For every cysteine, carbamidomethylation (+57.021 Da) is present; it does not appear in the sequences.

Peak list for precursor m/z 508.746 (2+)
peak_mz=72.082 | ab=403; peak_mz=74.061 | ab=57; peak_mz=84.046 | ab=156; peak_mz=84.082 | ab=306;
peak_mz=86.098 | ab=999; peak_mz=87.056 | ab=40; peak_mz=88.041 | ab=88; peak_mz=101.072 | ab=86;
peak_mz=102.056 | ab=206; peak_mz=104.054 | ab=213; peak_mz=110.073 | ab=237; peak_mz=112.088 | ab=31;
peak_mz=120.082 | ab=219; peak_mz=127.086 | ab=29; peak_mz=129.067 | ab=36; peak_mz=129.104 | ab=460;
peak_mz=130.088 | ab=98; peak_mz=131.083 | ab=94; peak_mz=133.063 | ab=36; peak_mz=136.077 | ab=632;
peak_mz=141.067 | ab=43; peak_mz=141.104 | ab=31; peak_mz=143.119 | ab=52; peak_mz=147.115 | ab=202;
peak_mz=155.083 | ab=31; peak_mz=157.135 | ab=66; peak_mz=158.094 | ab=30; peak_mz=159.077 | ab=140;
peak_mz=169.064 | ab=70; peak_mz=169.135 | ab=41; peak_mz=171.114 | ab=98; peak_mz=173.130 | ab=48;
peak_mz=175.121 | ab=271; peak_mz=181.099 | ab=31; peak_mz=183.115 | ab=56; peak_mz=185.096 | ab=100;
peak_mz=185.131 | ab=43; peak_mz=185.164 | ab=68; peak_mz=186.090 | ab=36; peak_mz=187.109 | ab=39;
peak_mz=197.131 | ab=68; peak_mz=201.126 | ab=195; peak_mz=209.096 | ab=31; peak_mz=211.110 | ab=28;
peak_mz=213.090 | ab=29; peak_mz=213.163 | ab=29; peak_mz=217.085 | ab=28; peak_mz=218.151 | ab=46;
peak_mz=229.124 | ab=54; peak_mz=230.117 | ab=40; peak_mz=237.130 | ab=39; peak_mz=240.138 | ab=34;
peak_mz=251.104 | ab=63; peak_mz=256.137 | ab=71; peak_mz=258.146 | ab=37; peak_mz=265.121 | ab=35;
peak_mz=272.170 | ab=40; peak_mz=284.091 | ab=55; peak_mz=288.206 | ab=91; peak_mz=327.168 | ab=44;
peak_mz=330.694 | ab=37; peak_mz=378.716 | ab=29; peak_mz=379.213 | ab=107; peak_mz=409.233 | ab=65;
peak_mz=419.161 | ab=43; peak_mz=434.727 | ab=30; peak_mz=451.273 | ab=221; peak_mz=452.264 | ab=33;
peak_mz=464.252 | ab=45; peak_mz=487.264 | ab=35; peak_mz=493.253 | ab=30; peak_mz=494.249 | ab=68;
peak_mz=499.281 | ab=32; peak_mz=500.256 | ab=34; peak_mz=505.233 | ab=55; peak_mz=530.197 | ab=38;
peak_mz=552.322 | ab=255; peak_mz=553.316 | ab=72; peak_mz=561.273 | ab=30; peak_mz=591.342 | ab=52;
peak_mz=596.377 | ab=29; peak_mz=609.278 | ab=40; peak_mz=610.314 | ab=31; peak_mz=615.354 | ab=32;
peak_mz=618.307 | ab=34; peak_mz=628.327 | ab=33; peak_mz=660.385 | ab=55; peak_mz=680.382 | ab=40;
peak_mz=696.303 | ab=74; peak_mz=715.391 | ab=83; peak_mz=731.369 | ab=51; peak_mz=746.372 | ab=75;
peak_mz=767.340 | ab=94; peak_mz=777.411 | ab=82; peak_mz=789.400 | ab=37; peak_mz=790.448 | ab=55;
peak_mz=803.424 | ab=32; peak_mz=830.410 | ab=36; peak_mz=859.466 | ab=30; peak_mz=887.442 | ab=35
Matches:
1. EGDYTYLR	99%
Modifications: none
Theoretical neutral mass: 1015.4611 Da
Explained intensity: 37%
Bonds covered: 7 of 7
Termini: one end was not made by the enzyme
Stretches of unproven order: none
Fragment annotation:
86.098 → imm(L/I)
136.077 → imm(Y)
175.121 → y1
552.322 → y4
451.273 → y3
102.056 → a1
84.046 → imm(E-H2O)
159.077 → a2
288.206 → y2
88.041 → imm(D)
715.391 → y5
169.064 → b2-H2O
74.061 → imm(T)
284.091 → b3-H2O
830.410 → y6
887.442 → y7
112.088 → imm(R-NH3)
158.094 → y1-NH3

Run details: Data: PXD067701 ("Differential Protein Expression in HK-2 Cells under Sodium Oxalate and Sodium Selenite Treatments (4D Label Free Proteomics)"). The sample was taken from Homo sapiens. Experimental condition: strain: HK-2; material: cells. Peptides were produced with trypsin as the protease. Tandem mass spectra were obtained on Q Exactive by means of HCD fragmentation.